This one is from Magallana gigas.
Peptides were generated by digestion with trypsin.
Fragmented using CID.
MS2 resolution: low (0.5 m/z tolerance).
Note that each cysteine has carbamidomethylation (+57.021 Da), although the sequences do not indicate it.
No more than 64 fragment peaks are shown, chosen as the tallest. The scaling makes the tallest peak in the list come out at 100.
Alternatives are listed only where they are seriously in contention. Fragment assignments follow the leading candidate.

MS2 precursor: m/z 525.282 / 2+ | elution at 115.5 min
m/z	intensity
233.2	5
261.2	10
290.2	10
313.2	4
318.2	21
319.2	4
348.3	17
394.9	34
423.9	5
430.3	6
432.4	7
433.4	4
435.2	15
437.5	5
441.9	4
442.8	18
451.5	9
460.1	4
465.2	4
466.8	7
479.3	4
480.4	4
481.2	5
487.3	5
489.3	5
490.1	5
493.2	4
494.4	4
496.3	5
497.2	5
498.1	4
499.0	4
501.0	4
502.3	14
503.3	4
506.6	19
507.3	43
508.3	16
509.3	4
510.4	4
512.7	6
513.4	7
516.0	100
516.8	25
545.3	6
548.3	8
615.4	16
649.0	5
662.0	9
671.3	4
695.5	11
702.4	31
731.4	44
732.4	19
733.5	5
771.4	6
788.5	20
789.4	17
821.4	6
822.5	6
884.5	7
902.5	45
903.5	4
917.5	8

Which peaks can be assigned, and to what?
261.2 is y2; 348.3 is y3; 435.2 is y4; 502.3 is b4; 503.3 is b4 13C; 516.0 is prec-H2O^2; 548.3 is y5; 615.4 is b5; 695.5 is y6; 702.4 is b6; 771.4 is b7-H2O; 789.4 is b7; 884.5 is b8-H2O; 902.5 is b8

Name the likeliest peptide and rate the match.
QLLM[+15.9949]LSSLE
ID confidence: firm

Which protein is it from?
AP complex subunit sigma (CGI_10023905, K1RG10), residues 114 to 122; number of other genes with the same peptide: 1.